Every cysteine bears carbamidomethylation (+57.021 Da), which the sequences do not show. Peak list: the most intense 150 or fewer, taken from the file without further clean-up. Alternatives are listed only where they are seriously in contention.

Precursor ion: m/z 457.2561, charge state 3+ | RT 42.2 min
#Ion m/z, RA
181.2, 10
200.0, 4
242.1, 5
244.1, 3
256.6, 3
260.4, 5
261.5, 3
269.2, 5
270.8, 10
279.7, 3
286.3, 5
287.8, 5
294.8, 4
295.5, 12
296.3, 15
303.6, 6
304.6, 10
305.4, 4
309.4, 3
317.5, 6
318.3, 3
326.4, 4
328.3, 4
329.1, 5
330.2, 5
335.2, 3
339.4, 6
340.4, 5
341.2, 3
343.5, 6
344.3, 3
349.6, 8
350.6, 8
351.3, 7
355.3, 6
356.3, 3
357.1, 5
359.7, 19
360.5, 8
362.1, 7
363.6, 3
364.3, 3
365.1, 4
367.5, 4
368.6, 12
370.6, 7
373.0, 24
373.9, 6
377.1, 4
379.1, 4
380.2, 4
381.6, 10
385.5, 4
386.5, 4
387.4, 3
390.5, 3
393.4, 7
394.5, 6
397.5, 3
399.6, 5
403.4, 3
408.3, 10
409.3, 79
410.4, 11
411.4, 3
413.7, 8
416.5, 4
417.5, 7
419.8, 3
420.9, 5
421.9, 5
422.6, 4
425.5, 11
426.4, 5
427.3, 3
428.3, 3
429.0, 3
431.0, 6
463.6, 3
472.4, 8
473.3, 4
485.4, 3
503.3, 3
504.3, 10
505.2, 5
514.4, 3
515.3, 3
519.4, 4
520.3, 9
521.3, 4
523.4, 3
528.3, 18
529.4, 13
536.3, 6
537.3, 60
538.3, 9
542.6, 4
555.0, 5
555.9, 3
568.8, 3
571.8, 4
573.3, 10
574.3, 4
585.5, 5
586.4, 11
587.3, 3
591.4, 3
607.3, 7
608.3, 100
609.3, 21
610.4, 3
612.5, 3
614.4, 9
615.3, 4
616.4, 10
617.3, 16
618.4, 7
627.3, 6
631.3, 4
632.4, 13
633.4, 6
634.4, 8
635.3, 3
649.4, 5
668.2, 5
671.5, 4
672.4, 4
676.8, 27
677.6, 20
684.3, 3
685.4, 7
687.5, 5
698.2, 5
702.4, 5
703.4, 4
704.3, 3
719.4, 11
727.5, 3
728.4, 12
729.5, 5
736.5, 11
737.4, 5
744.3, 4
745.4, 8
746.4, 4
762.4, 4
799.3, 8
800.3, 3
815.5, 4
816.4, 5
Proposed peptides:
* QK[Label:2H(4)]EMLQAQLDR[Label:13C(6)], high, 99%
Modified residues: a SILAC label on K2 and a heavy SILAC label on R11
Molecular formula: C50[13C]6H94[2H]4N18O19S
Mass error: +2.6 ppm
Explained intensity: 34%
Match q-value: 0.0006
Neutral mass: 1368.746 Da
Labelled peaks: 181.2 is y1, 296.3 is y2, 409.3 is y3, 537.3 is y4, 608.3 is y5, 736.5 is y6, 425.5 is y7^2+, 634.4 is b5, 520.3 is y4-17, 504.3 is b4-17, 616.4 is b5-18, 408.3 is b7-18^2+, 586.4 is b10-18^2+, 410.4 is y3 iso1, 538.3 is y4 iso1, 609.3 is y5 iso1, 635.3 is b5 iso1, 737.4 is y6 iso1

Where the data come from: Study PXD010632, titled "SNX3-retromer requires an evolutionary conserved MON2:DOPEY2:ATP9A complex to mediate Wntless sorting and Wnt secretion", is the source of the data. The sample material stems from Homo sapiens. Experimental condition: strain: RPE-1; material: cell lysate; extract: GFP nanotrap immunoprecipitation; silac channels: GFP (light), GFP-SNX3 (medium), GFP-SNX12 (heavy). Digestion enzyme: trypsin. MS instrument: LTQ Orbitrap Velos | fragmentation: CID. The fragment scans are low resolution (about ±0.5 m/z).